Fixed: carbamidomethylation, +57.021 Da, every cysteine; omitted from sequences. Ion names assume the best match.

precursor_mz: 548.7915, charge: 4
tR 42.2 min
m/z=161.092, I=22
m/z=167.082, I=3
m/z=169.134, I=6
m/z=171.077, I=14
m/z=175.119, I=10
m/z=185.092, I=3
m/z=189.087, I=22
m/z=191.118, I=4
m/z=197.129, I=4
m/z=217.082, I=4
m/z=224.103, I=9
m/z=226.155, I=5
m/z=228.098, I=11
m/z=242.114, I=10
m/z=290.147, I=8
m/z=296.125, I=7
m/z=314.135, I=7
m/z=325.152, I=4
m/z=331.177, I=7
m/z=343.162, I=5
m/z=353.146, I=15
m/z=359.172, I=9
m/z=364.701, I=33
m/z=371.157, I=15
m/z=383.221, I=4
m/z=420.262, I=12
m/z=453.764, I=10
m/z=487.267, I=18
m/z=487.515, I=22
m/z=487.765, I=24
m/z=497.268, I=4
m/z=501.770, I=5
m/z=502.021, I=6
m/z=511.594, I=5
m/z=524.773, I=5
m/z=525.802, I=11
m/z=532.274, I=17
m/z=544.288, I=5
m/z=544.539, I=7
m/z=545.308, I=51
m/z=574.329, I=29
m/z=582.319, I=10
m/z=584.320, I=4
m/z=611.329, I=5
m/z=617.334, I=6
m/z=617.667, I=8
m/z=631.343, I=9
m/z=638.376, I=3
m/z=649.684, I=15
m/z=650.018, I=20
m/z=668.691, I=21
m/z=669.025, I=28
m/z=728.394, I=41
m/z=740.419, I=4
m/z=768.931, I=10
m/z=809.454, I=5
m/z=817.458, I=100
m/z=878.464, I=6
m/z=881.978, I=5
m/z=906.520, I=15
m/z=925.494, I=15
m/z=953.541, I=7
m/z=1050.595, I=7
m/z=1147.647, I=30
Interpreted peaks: 817.458 y15++ | 545.308 y15+++ | 728.394 y6 | 364.701 y6++ | 1147.647 y10 | 574.329 y10++ | 669.025 y19+++ M+1 | 487.765 y18++++ M+1 | 161.092 a2 | 487.515 y18++++ | 189.087 b2 | 668.691 y19+++ | 650.018 y18+++ M+1 | 487.267 PGGFK internal | 532.274 y4 | 649.684 y18+++ | 925.494 y17++ | 371.157 GPSE internal | 171.077 b2-H2O | 420.262 KPPP internal | 228.098 b3-H2O | 525.802 y9++ | 175.119 y1 | 242.114 GPS internal | 768.931 y14++ | 631.343 y5 | 359.172 PGGF internal | 224.103 GPS-H2O internal | 617.667 y17+++ M+1 | 290.147 y2 | 544.539 parent-NH3++++ | 953.541 y8 | 296.125 PSE-H2O internal | 314.135 PSE internal | 1050.595 y9 | 502.021 y19++++ M+1 | 617.334 y17+++ | 169.134 PV-CO internal | 343.162 b4 | 544.288 parent-H2O++++ | 501.770 y19++++ | 226.155 KP internal | 881.978 y16++ | 584.320 PGGFKP internal | 383.221 y10+++ | 740.419 y13++ | 325.152 b4-H2O | 197.129 PV internal | 217.082 SE internal | 167.082 PS-H2O internal | 185.092 PS internal | 638.376 y11++
Top candidate: STGPSEPGGFKPPPKPVLEDR (confident, 99%)
PTMs: none
Chemical formula: C98H154N26O31
Calculated monoisotopic mass: 2191.1273 Da
Error: +4.4 ppm
Intensity explained: 89%
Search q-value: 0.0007
Measured neutral mass: 2191.137 Da
Residues whose order the peaks leave open: S1-T2, G9-F10, P14-K15, L18-E19

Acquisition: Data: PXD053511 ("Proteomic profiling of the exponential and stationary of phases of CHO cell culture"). Organism: Cricetulus griseus. Cells treated briefly with cycloheximide, pelleted, RIPA lysis with sonication, semi-automated SP3 tryptic digestion; nano-LC C18 (50 cm PepMap) 140 min gradient, Orbitrap Eclipse positive-mode DDA with HCD, Orbitrap MS2. Recorded for this sample: strain: CHO-K1GS (non-antibody producing); material: cell pellet; medium: CD FortiCHO with 4 mM L-glutamine; treatment: cycloheximide before harvest; dose: 100 µg/ml for 5 min; time: 96 h (exponential phase). Peptides were produced with trypsin as the protease. The instrument in this experiment was Orbitrap Eclipse; ions were fragmented by HCD.